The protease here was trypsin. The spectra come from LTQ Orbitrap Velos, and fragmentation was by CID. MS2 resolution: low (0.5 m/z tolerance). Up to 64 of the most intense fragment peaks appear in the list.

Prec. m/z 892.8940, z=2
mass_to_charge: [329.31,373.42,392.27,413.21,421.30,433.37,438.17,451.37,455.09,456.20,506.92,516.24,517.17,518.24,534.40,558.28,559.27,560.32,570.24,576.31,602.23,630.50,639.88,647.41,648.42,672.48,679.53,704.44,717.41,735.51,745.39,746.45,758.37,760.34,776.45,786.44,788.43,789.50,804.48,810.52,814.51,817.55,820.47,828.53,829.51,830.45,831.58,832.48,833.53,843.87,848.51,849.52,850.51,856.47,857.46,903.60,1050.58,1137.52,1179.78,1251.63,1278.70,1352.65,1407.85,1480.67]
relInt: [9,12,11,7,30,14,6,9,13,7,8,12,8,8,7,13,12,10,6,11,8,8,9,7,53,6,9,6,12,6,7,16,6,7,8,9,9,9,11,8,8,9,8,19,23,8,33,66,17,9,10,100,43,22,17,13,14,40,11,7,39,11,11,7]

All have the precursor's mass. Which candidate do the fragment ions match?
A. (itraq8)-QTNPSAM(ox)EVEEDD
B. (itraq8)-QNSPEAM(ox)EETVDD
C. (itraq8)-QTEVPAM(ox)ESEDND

A, (itraq8)-QTNPSAM(ox)EVEEDD. b and y ions matched: 15 for A, 2 for B and 4 for C.

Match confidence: very high
Identified fragments:
mz,ion
1137.52,y10
1251.63,y11
1352.65,y12
433.37,b1
534.40,b2
648.42,b3
745.39,b4
832.48,b5
903.60,b6
1050.58,b7
1278.70,b9
1407.85,b10
516.24,b2-H2O
630.50,b3-H2O
814.51,b5-H2O
804.48,a5
717.41,a4 or y6-H2O
833.53,b5 M+1